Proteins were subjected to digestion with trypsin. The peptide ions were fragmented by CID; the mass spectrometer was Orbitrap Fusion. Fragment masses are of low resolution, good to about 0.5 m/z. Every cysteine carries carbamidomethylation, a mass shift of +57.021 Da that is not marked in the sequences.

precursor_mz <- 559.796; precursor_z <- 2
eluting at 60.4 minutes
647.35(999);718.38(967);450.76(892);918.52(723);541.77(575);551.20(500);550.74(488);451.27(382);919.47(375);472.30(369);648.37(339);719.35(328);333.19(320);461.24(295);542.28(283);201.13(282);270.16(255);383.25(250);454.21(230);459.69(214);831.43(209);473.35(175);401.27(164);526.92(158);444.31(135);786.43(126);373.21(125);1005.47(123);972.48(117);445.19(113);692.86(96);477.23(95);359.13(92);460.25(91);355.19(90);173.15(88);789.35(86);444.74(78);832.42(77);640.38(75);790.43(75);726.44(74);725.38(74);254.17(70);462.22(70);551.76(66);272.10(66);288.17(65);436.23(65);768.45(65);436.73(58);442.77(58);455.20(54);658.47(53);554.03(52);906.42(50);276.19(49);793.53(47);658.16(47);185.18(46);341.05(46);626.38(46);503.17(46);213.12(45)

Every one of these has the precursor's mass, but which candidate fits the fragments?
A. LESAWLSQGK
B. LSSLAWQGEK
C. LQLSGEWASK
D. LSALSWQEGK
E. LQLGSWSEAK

B, that is, LSSLAWQGEK.

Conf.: 90%
Assigned peaks: 647.35 -> y5, 718.38 -> y6, 918.52 -> y8, 551.20 -> prec-H2O(2+), 919.47 -> y8 isotope, 472.30 -> b5, 648.37 -> y5 isotope, 719.35 -> y6 isotope, 333.19 -> y3, 461.24 -> y4, 201.13 -> b2, 270.16 -> b3-H2O, 383.25 -> b4-H2O, 454.21 -> b5-H2O, 459.69 -> y8(2+), 831.43 -> y7, 401.27 -> b4, 444.31 -> a5 or y4-NH3, 786.43 -> b7, 373.21 -> a4, 1005.47 -> y9, 972.48 -> b9, 173.15 -> a2, 832.42 -> y7 isotope, 640.38 -> b6-H2O, 462.22 -> y4 isotope, 288.17 -> b3, 768.45 -> b7-H2O, 455.20 -> b5-H2O isotope, 658.47 -> b6, 276.19 -> y2